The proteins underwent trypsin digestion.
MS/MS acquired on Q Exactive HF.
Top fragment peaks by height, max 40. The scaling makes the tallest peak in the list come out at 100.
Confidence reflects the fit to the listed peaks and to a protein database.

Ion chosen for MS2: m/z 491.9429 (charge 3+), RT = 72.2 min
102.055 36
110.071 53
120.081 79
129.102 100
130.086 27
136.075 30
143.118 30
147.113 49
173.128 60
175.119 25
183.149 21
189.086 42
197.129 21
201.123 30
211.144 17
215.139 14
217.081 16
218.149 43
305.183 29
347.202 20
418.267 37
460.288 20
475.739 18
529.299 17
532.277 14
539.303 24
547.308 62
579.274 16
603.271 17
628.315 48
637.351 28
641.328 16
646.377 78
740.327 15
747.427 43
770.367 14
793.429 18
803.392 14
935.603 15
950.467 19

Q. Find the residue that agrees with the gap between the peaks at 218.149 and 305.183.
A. A gap of 87.034 fits serine (S), residue mass 87.032.

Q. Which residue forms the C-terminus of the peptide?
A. Residue: lysine (K).

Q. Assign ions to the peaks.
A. {"y1-H2O+": 129.102, "y6+": 646.377, "y5+": 547.308, "y1+": 147.113, "y2+": 218.149, "y7+": 747.427, "y4+": 418.267, "a1+": 102.055, "y2-NH3+": 201.123, "y3+": 305.183, "y1-NH3+": 130.086, "y5-H2O+": 529.299}

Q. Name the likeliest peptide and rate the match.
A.
1. EKLENLTVELSAK (prob. 99%)

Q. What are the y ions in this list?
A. y1, y2, y3, y4, y5, y6 and y7.